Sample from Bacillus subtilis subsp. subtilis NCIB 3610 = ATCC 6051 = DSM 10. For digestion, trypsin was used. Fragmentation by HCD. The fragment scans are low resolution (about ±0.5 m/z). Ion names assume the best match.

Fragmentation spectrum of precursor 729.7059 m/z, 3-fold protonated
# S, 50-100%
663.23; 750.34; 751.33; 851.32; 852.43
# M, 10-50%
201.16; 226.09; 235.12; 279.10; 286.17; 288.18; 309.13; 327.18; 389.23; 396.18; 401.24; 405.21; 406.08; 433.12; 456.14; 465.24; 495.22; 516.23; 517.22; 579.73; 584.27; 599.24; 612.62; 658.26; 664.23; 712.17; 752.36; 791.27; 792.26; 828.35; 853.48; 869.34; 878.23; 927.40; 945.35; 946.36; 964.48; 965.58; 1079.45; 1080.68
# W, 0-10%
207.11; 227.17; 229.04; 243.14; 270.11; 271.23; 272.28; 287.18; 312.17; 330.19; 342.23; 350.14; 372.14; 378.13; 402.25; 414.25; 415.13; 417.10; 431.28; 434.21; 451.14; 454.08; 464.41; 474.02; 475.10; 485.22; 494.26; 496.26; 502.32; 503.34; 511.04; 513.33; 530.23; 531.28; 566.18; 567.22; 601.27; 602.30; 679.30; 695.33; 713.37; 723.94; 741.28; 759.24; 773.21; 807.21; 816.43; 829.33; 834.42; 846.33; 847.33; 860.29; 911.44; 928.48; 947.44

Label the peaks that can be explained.
288.18,y2
401.24,y3
201.16,y3++
516.23,y4
663.23,y5
750.34,y6
851.32,y7
964.48,y8
1079.45,y9
878.23,y16++
286.17,b3
433.12,b4
530.23,b5
658.26,b7
759.24,b8
846.33,b9
945.35,b10
270.11,y2-H2O
834.42,y7-NH3
415.13,b4-H2O
741.28,b8-H2O
828.35,b9-H2O
927.40,b10-H2O
402.25,y3 isotope
517.22,y4 isotope
664.23,y5 isotope
751.33,y6 isotope
852.43,y7 isotope
928.48,b10-H2O isotope
965.58,y8 isotope

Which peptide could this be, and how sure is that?
- IGDFPGATSVYDLTSFDLIR	99%